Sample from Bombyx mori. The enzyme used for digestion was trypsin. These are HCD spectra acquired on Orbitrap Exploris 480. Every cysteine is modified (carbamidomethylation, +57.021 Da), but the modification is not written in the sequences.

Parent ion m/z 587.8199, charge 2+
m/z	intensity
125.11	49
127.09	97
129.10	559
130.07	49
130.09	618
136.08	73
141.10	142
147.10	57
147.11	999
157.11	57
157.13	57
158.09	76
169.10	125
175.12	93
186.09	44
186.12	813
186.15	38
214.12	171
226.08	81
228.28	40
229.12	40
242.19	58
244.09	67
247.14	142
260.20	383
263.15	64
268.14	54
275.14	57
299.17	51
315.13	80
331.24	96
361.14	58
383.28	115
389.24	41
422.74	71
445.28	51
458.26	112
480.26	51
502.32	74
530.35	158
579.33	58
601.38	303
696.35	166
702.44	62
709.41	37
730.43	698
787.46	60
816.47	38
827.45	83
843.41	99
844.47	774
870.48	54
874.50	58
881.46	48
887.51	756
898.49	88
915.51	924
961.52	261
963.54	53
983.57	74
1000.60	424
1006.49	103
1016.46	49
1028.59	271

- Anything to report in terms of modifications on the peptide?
  No, none to report.

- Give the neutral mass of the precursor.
  1173.625 Da, where the mass equals 2 times (m/z − 1.00728).

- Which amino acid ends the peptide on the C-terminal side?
  Lysine, symbol K.

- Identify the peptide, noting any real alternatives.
  NVSSGEVLELK
Probability: 0.99
Other candidates: none

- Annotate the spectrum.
  147.11 = y1 +K | 260.20 = y2 +L | 389.24 = y3 +E | 502.32 = y4 +L | 787.46 = y7 +GEV | 874.50 = y8 +S | 961.52 = y9 +S | 214.12 = b2 +NV | 129.10 = y1-H2O | 130.09 = y1-NH3 | 242.19 = y2-H2O | 186.12 = a2 | 361.14 = int(SSGE)

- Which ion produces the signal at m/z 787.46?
  That's y7 at m/z 787.46, in other words the last 7 residues (GEVLELK), charge 1+.

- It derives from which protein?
  Prostamide/prostaglandin F synthase (A0A8R2HLT8), residues 15 to 25.

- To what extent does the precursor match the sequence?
  The computed m/z is 587.8193; the error is therefore +1.0 ppm.

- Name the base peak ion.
  The annotation at m/z 147.11 is y1, which stands for the last residue (K), charge 1+.